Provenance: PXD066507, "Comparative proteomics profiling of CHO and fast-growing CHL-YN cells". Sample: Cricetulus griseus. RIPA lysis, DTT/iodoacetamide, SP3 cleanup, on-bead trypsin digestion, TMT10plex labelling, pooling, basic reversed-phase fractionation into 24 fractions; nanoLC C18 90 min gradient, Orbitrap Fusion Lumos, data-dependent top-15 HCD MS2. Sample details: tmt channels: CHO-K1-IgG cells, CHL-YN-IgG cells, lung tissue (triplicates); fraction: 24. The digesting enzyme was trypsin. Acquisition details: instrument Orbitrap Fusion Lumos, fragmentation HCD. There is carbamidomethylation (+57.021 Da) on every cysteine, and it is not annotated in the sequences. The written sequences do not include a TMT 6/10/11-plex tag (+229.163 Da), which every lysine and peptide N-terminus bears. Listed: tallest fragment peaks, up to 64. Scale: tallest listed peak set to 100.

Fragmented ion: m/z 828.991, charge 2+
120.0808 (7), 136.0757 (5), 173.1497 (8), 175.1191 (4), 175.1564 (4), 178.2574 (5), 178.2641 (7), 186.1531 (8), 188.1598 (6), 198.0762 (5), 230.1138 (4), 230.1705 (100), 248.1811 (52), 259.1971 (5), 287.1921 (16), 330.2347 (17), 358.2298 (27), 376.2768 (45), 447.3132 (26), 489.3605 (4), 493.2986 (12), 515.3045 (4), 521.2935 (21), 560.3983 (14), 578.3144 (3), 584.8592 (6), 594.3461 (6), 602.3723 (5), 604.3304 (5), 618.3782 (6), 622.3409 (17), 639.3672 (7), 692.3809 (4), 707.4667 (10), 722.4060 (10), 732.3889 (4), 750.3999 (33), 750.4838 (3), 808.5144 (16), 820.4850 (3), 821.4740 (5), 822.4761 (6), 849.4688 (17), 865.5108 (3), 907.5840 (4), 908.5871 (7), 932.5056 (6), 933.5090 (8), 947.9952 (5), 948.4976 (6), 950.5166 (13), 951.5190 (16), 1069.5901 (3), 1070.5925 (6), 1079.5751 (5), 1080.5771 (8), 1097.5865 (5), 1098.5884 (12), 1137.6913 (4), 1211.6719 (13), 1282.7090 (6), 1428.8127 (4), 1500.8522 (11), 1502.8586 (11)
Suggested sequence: GAYTQVTFLAK, probability 99%
PTMs: only the fixed ones
Calculated monoisotopic mass: 1655.9652 Da
Matched intensity: 63%
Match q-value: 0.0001
Precursor neutral mass: 1655.967 Da
Ions assigned: 120.0808 Imm-F | 136.0757 Imm-Y | 230.1138 internal-TQ | 230.1705 tag ion | 259.1971 a1 | 287.1921 b1 | 330.2347 a2 | 358.2298 b2 | 376.2768 y1 | 447.3132 y2 | 493.2986 a3 | 521.2935 b3 | 560.3983 y3 | 594.3461 a4 | 604.3304 b4-H2O | 622.3409 b4 | 707.4667 y4 | 722.4060 a5 | 732.3889 b5-H2O | 750.3999 b5 | 808.5144 y5 | 820.4850 prec-NH3++ | 821.4740 a6 | 849.4688 b6 | 907.5840 y6 | 932.5056 b7-H2O | 950.5166 b7 | 1069.5901 a8 | 1079.5751 b8-H2O | 1097.5865 b8